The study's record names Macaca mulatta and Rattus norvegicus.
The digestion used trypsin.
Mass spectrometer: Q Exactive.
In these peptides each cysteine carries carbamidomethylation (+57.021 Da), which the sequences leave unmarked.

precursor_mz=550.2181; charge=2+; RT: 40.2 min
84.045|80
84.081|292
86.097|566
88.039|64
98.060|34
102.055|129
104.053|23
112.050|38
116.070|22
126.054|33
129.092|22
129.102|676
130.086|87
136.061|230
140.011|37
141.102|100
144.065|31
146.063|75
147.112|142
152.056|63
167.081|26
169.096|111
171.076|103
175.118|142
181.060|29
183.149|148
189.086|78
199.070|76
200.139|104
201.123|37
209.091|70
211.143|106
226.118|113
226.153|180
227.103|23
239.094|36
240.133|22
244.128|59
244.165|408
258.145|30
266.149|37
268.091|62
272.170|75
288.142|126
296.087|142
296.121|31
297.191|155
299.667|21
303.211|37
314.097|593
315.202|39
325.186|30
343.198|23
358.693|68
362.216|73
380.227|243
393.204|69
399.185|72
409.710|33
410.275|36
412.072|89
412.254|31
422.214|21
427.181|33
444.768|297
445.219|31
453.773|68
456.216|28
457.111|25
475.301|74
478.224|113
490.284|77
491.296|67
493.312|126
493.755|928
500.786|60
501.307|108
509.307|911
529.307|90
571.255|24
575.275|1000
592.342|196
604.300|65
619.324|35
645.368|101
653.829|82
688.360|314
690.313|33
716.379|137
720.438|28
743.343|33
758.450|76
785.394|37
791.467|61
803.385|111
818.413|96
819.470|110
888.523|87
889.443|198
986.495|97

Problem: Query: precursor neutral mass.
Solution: In daltons, 1098.422, from (m/z − 1.00728) × 2.

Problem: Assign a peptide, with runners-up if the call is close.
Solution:
* S[+79.9663]EDLPSSER 0.99

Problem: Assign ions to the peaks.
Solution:
- y_5, 575.275
- b_3-H3PO4, 314.097
- immonium L/I, 86.097
- y_6, 688.360
- y_1, 175.118
- immonium E, 102.055
- y_5++, 288.142
- y_4, 478.224
- y_7, 803.385
- b_3, 412.072
- immonium E-H2O, 84.045
- b_2-H3PO4, 199.070
- immonium D, 88.039
- a_1, 140.011
- b_4-H3PO4, 427.181